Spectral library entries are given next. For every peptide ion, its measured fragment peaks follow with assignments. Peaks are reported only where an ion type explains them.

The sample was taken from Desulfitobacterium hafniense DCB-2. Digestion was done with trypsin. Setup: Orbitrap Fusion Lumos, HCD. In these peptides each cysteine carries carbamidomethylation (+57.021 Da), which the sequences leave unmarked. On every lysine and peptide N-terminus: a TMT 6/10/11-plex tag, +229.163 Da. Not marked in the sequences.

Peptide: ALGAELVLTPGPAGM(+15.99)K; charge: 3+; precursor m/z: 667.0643
102.0554 | 2% <imm E> / 141.1028 | 5% <int(PA-CO)> / 155.0821 | 10% <int(PG)> / 169.0978 | 4% <int(PA)> / 185.1655 | 2% <int(LV-CO)>
187.1449 | 2% <int(LT-CO)> / 213.1607 | 2% <int(LV)> / 215.1398 | 5% <int(LT)> / 226.1195 | 4% <int(GPA)> / 230.1711 | 13% <cleaved tag>
252.1352 | 3% <int(PGP)> / 273.2135 | 4% <a1> / 301.2087 | 9% <b1> / 314.2084 | 2% <int(VLT)> / 323.1728 | 4% <int(PGPA)>
342.7173 | 9% <y5-CH4SO++> / 371.2285 | 2% <y6-CH4SO++> / 374.7168 | 17% <y5++> / 376.2776 | 13% <y1> / 386.2985 | 2% <a2>
403.2275 | 7% <y6++> / 414.2936 | 8% <b2> / 419.7548 | 8% <y7-CH4SO++> / 451.7542 | 22% <y7++> / 459.3156 | 7% <y2-CH4SO>
471.3156 | 8% <b3> / 502.2788 | 2% <y8++> / 514.3575 | 4% <a4> / 516.3372 | 24% <y3-CH4SO> / 523.3137 | 3% <y2>
542.3525 | 17% <b4> / 580.3357 | 13% <y3> / 587.3745 | 10% <y4-CH4SO> / 643.4005 | 9% <a5> / 651.3732 | 9% <y4>
671.3956 | 100% <b5> / 684.4274 | 17% <y5-CH4SO> / 741.4490 | 16% <y6-CH4SO> / 748.4257 | 8% <y5> / 756.4852 | 8% <a6>
784.4800 | 98% <b6> / 805.4477 | 8% <y6> / 838.5021 | 53% <y7-CH4SO> / 855.5540 | 4% <a7> / 883.5490 | 52% <b7>
902.5005 | 22% <y7> / 939.5500 | 5% <y8-CH4SO> / 996.6329 | 13% <b8> / 1003.5482 | 2% <y8> / 1079.6699 | 2% <b9-H2O>
1097.6812 | 3% <b9>
Posterior probability: 0.99

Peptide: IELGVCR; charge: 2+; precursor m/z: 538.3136
112.0875 | 8% <imm R-NH3> / 133.0437 | 20% <imm C(cam)> / 158.0932 | 18% <y1-NH3> / 175.1199 | 70% <y1> / 230.1714 | 96% <cleaved tag>
300.1570 | 5% <int(ELG)> / 315.2613 | 23% <a1> / 318.1249 | 46% <y2-NH3> / 335.1514 | 7% <y2> / 343.2564 | 22% <b1>
417.1938 | 5% <y3-NH3> / 444.3048 | 8% <a2> / 472.2999 | 44% <b2> / 474.2157 | 5% <y4-NH3> / 491.2425 | 11% <y4>
557.3900 | 6% <a3> / 585.3845 | 22% <b3> / 587.3000 | 6% <y5-NH3> / 604.3269 | 35% <y5> / 642.4062 | 100% <b4>
713.4803 | 20% <a5> / 733.3701 | 32% <y6> / 741.4753 | 36% <b5>
Posterior probability: 0.99

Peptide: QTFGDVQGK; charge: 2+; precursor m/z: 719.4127
120.0813 | 8% <imm F> / 230.1712 | 100% <cleaved tag> / 330.2350 | 12% <a1> / 358.2310 | 24% <b1> / 376.2775 | 17% <y1>
433.2998 | 24% <y2> / 459.2784 | 13% <b2> / 544.3351 | 8% <y3-NH3> / 561.3585 | 8% <y3> / 660.4268 | 29% <y4>
710.8965 | 9% <precursor-NH3++> / 778.3978 | 31% <b5> / 832.4766 | 13% <y6> / 979.5422 | 12% <y7> / 1005.5257 | 7% <b7>
1080.5922 | 25% <y8>
Posterior probability: 0.99

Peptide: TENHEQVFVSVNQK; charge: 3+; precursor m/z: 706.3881
101.0714 | 3% <imm Q> / 102.0554 | 3% <imm E> / 110.0718 | 31% <imm H> / 120.0813 | 6% <imm F> / 159.1136 | 4% <int(VS-CO)>
187.1086 | 3% <int(VS)> / 200.1403 | 3% <int(QV-CO)> / 219.1503 | 5% <int(VF-CO)> / 228.1354 | 2% <int(QV)> / 230.1714 | 30% <cleaved tag>
240.0991 | 4% <int(EQ-H2O)> / 247.1454 | 3% <int(VF)> / 258.1098 | 4% <int(EQ)> / 331.2199 | 3% <b1> / 347.1817 | 3% <b4-H2O++>
347.6738 | 5% <b4-NH3++> / 356.1870 | 40% <b4++> / 376.2782 | 23% <y1> / 412.1958 | 6% <b5-NH3++> / 420.7087 | 69% <b5++>
432.2686 | 3% <a2> / 460.2633 | 16% <b2> / 475.7332 | 5% <b6-H2O++> / 476.2264 | 10% <b6-NH3++> / 484.7384 | 100% <b6++>
486.3271 | 2% <y2-H2O> / 487.3111 | 5% <y2-NH3> / 504.3376 | 15% <y2> / 525.7611 | 4% <b7-NH3++> / 534.2730 | 24% <b7++>
546.3122 | 8% <a3> / 574.3071 | 66% <b3> / 601.3547 | 6% <y3-NH3> / 607.8079 | 4% <b8++> / 618.3812 | 34% <y3>
683.3716 | 11% <a4> / 694.3409 | 4% <b4-NH3> / 711.3669 | 23% <b4> / 717.4501 | 13% <y4> / 787.4575 | 4% <y5-NH3>
804.4826 | 37% <y5> / 812.4153 | 6% <a5> / 840.4101 | 25% <b5> / 903.5515 | 15% <y6> / 940.4739 | 2% <a6>
968.4695 | 8% <b6> / 1033.5956 | 2% <y7-NH3> / 1050.6207 | 13% <y7> / 1067.5388 | 3% <b7> / 1149.6899 | 3% <y8>
Posterior probability: 0.99

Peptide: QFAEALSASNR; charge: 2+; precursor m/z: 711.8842
112.0874 | 7% <imm R-NH3> / 120.0813 | 6% <imm F> / 158.0931 | 15% <y1-NH3> / 159.0771 | 7% <int(SA)> / 175.1197 | 45% <y1>
201.0878 | 10% <int(AE)> / 202.0831 | 6% <int(SN)> / 219.1137 | 9% <int(FA)> / 230.1712 | 100% <cleaved tag> / 272.1253 | 10% <int(AEA)>
272.1367 | 22% <y2-NH3> / 289.1632 | 8% <y2> / 330.2356 | 49% <a1> / 348.1571 | 11% <int(FAE)> / 358.2307 | 77% <b1>
359.1693 | 13% <y3-NH3> / 376.1958 | 10% <y3> / 419.1945 | 12% <int(FAEA)> / 430.2066 | 6% <y4-NH3> / 447.2333 | 9% <y4>
477.3050 | 16% <a2> / 505.2997 | 40% <b2> / 517.2387 | 6% <y5-NH3> / 534.2656 | 16% <y5> / 548.3427 | 7% <a3>
576.3373 | 36% <b3> / 647.3498 | 11% <y6> / 677.3853 | 15% <a4> / 702.8784 | 13% <precursor-H2O++> / 703.3714 | 20% <precursor-NH3++>
705.3802 | 92% <b4> / 718.3872 | 51% <y7> / 748.4226 | 9% <a5> / 776.4175 | 93% <b5> / 847.4300 | 19% <y8>
889.5018 | 36% <b6> / 918.4676 | 40% <y9> / 958.5235 | 18% <b7-H2O> / 976.5342 | 23% <b7> / 1029.5605 | 9% <b8-H2O>
1047.5730 | 6% <b8> / 1065.5359 | 76% <y10>
Posterior probability: 0.99